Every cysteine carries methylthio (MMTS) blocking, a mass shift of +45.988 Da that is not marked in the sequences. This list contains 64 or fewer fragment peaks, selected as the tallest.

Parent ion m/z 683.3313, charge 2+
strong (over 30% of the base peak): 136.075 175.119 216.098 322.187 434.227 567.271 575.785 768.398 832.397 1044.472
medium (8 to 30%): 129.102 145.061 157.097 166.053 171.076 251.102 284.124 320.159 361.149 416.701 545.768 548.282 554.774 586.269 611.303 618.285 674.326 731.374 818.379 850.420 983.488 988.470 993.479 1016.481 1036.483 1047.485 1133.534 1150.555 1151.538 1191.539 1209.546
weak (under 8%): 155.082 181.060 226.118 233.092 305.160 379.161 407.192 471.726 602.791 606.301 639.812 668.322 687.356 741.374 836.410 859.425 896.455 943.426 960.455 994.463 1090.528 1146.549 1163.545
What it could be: {"SGAPGEYRPEFR": "99%"}
PTMs: none
Elemental formula: C60H88N18O19
Precursor mass error: +0.5 ppm
Explained intensity: 58%
Cleavages seen: 7 of 11
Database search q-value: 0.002
From protein: Plectin/eS10 N-terminal domain-containing protein (AXG93_773s1910, A0A176WA08)
Protein's organism: Marchantia polymorpha
Peaks accounted for: 136.075 is immonium Y | 322.187 is y2 | 567.271 is y9-NH3(2+) | 1044.472 is b10 | 175.119 is y1 | 575.785 is y9(2+) | 434.227 is y6(2+) | 216.098 is b3 | 145.061 is b2 | 548.282 is y4 | 1133.534 is y9-NH3 | 1036.483 is y8-NH3 | 1016.481 is a10 | 818.379 is b8 | 1150.555 is y9 | 850.420 is y6-NH3 | 284.124 is internal PGE | 611.303 is y10(2+) | 674.326 is prec-H2O(2+) | 1191.539 is b11 | 155.082 is internal PG | 1163.545 is a11 | 687.356 is y5-NH3 | 305.160 is y2-NH3 | 639.812 is y11(2+) | 226.118 is internal GAP | 602.791 is y10-NH3(2+)

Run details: The biological source of the sample is Marchantia polymorpha. The peptides come from proteins digested with trypsin. Peptides were fragmented with HCD and the spectra were recorded on Orbitrap Exploris 480.